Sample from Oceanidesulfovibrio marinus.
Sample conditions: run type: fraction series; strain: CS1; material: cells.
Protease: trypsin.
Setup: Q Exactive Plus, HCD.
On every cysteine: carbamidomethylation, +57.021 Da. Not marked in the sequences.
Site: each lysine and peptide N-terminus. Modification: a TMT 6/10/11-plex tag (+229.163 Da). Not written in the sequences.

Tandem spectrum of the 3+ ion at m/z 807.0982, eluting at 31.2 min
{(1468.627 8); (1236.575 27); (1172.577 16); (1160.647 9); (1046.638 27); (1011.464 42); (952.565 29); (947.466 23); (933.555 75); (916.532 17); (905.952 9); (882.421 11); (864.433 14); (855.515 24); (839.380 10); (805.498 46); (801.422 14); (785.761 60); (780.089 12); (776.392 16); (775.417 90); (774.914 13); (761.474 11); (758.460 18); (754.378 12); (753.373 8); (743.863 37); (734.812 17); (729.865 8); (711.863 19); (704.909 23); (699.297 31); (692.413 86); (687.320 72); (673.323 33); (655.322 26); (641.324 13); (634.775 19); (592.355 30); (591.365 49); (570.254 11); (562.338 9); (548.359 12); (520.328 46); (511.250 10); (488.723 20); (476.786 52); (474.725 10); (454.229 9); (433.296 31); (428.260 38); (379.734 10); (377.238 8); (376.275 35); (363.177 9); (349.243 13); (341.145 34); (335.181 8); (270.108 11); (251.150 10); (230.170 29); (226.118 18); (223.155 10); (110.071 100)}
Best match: FAM(+15.99)ASEEPQHIQLTASGK 99%
Chemical formula: C100[13C]8H173N25[15N]2O33S
Theoretical neutral mass: 2418.2619 Da
Mass error: +4.5 ppm
Share of listed intensity explained: 60%
Bond coverage: 13 of 17
Protein: DNA-directed RNA polymerase subunit alpha (rpoA, A0A6P1ZEJ3)
Taxon: Oceanidesulfovibrio marinus
Residues whose order the peaks leave open: A2-S5, P8-Q9
Peak assignments:
{(1468.627 8) none; (1236.575 27) b9; (1172.577 16) b9-64; (1160.647 9) none; (1046.638 27) y8; (1011.464 42) b7; (952.565 29) none; (947.466 23) b7-64; (933.555 75) y7; (916.532 17) y7-17; (905.952 9) b14-18^2+; (882.421 11) b6; (864.433 14) b13^2+; (855.515 24) none; (839.380 10) none; (805.498 46) y6; (801.422 14) p-17^3+; (785.761 60) p-64^3+; (780.089 12) none; (776.392 16) none; (775.417 90) none; (774.914 13) none; (761.474 11) none; (758.460 18) none; (754.378 12) none; (753.373 8) b5; (743.863 37) b11^2+; (734.812 17) none; (729.865 8) none; (711.863 19) none; (704.909 23) y11^2+; (699.297 31) none; (692.413 86) y5; (687.320 72) b10^2+; (673.323 33) none; (655.322 26) none; (641.324 13) none; (634.775 19) none; (592.355 30) y9^2+; (591.365 49) y4; (570.254 11) none; (562.338 9) none; (548.359 12) none; (520.328 46) y3; (511.250 10) none; (488.723 20) none; (476.786 52) none; (474.725 10) none; (454.229 9) none; (433.296 31) y2; (428.260 38) none; (379.734 10) none; (377.238 8) b1; (376.275 35) y1; (363.177 9) int. PQH; (349.243 13) a1; (341.145 34) none; (335.181 8) none; (270.108 11) none; (251.150 10) int. HI; (230.170 29) intact tag; (226.118 18) int. PQ; (223.155 10) int. HI-28; (110.071 100) Imm-H}